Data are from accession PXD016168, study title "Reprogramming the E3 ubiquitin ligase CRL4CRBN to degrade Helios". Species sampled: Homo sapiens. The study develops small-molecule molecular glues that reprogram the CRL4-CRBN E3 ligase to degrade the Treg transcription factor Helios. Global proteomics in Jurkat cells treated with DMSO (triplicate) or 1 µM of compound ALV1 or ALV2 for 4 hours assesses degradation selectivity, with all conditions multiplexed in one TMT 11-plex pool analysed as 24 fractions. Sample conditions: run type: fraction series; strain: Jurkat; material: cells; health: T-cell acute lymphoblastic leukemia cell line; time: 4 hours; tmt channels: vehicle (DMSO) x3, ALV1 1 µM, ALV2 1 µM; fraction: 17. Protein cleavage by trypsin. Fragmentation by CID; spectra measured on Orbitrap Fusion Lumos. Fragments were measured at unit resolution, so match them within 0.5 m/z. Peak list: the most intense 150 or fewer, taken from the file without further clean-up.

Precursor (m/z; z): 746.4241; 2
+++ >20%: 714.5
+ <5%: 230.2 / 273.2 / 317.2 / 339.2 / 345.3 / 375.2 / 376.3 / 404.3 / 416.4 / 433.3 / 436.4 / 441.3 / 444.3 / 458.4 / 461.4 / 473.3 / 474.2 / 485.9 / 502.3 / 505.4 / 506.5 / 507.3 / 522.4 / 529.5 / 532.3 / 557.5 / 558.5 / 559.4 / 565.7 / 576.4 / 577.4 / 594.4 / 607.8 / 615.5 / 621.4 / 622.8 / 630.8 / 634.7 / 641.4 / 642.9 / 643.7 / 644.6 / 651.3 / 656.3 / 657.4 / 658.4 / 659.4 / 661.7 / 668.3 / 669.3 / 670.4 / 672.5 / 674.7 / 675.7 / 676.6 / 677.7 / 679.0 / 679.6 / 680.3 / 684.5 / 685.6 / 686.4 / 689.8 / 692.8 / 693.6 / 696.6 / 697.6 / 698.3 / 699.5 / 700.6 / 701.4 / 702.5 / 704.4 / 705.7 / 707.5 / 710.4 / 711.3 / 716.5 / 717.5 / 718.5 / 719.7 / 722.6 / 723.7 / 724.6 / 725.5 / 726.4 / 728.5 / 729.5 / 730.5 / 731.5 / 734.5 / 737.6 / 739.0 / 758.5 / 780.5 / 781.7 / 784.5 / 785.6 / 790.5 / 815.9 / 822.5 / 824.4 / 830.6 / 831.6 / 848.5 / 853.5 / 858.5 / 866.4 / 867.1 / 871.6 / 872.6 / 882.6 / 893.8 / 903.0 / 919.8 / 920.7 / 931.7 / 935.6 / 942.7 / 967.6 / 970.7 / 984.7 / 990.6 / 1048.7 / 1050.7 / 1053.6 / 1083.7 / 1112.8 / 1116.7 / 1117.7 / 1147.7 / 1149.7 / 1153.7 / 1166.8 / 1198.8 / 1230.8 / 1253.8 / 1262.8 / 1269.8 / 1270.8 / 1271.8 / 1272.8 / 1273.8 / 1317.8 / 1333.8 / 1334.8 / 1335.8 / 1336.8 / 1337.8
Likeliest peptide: [TMT6plex]-DVLSNLVM[Oxidation]ISR [90%]
Chemical formula: C61[13C]4H115N16[15N]O20S | Calculated monoisotopic mass: 1490.8330 Da | Precursor mass error: +0.5 ppm | Intensity explained: 1% | Bond coverage: 0 of 10 | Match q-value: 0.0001 | Protein: Breast cancer type 2 susceptibility protein (BRCA2, P51587) | Protein positions: 777-787 | Precursor neutral mass: 1490.834 Da | Order taken from the database: D1-R11
Fragment ions:
mz,ion
737.6,precursor-H2O++